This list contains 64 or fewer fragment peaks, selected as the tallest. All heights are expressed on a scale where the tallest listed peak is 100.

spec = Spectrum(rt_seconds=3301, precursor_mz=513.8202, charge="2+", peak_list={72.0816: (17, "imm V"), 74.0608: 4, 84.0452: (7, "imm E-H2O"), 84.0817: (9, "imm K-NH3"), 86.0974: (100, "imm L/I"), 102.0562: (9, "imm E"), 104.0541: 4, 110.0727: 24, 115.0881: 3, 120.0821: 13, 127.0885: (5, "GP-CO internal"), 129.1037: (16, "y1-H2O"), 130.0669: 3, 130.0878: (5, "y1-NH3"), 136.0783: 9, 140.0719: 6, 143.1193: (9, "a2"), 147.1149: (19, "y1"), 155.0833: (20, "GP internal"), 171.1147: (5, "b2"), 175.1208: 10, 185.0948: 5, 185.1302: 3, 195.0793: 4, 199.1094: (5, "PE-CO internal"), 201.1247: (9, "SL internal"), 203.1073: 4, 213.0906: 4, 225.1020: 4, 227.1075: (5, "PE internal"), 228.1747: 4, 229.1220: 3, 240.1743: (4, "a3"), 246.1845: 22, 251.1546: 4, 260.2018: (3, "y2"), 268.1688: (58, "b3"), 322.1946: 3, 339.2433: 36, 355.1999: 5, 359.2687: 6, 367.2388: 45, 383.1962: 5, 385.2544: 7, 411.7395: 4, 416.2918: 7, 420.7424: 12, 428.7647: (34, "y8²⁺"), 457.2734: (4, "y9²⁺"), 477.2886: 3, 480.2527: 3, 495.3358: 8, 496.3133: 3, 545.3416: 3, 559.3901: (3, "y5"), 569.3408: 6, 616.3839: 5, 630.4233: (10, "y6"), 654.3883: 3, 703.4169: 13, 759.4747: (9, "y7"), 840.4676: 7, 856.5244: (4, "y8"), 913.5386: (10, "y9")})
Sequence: LGPEAVSLLK
Certainty: firm, 99%
Calculated mass: 1025.6121 Da
Error: +13.4 ppm
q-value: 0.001
Source protein: Motile sperm domain-containing protein 2 (MOSPD2, Q8NHP6)
Species: Homo sapiens
Termini: one end was not made by the enzyme
Order taken from the database: V6-L8

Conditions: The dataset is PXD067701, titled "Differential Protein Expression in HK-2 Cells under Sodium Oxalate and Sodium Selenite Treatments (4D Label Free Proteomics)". Biological source: Homo sapiens. Sample conditions: strain: HK-2; material: cells. Proteins were proteolysed with trypsin. Fragment spectra were generated by HCD and measured on Q Exactive.